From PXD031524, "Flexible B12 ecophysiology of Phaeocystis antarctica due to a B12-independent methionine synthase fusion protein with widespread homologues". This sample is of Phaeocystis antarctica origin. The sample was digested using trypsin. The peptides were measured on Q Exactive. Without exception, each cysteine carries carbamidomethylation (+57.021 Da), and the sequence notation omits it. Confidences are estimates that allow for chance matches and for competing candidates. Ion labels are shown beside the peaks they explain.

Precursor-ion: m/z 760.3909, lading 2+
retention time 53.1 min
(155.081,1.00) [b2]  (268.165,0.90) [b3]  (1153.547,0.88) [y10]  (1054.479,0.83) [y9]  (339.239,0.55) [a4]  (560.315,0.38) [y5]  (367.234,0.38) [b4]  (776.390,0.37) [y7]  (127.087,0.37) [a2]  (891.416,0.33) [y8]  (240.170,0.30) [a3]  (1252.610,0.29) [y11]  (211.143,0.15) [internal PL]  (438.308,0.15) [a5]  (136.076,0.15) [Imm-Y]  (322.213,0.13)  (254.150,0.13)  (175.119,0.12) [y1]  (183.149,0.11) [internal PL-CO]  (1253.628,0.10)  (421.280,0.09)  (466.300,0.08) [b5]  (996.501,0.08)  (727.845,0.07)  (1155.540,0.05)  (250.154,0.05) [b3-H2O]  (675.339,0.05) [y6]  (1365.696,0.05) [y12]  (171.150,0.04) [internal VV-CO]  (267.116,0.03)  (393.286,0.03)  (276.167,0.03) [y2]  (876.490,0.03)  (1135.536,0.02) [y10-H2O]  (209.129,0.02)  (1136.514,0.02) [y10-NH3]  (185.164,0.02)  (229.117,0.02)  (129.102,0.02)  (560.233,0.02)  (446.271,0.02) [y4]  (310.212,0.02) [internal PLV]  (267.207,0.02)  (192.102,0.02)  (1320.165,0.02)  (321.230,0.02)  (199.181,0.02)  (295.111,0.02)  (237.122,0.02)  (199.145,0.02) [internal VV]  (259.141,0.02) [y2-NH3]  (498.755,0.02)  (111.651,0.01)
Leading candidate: GPLVVYDTDNGITR (prob. 99%)
Modifications: none; Formula: C66H106N18O23; Calculated mass: 1518.7678 Da; Intensity explained: 88%; Cleavages seen: 11 of 13; From protein: Large ribosomal subunit protein uL4 C-terminal domain-containing protein (PANT1444_LOCUS7470, A0A7S0EDW9); Protein positions: 204-217